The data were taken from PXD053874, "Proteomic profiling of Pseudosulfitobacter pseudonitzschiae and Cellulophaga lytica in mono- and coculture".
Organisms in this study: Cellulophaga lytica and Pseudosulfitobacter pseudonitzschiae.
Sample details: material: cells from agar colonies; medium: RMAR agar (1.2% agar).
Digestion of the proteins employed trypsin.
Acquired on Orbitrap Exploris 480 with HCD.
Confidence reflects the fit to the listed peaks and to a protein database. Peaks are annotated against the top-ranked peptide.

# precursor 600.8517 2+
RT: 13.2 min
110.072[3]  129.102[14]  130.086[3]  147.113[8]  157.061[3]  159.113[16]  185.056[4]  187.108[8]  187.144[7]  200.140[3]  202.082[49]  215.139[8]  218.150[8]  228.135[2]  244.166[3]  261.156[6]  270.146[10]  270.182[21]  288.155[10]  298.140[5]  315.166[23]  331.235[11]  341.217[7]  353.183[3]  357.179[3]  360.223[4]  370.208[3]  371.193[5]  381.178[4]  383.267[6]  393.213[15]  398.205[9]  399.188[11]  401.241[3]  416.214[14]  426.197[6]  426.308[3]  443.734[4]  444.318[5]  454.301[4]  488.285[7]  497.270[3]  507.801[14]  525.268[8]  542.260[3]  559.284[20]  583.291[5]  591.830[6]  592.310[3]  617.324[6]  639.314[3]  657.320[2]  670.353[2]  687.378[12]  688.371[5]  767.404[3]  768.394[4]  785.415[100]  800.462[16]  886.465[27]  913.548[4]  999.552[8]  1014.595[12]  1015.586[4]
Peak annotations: 129.102 y1-H2O, 130.086 y1-NH3, 147.113 y1, 159.113 a2, 187.108 b2, 261.156 y2, 270.146 b3-H2O, 288.155 b3, 401.241 b4, 507.801 y9 2+, 542.260 y5-NH3, 559.284 y5, 670.353 y6-NH3, 687.378 y6, 800.462 y7, 913.548 y8, 1014.595 y9
Possible identities:
- SVTILKPNSNK (very strong, 99%)
Modified residues: none
Formula: C52H93N15O17
Calculated mass: 1199.6874 Da
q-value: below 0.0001
Taxon: Cellulophaga lytica
Measured neutral mass: 1199.689 Da
Residues the ladder does not order: S1-V2, P7-S9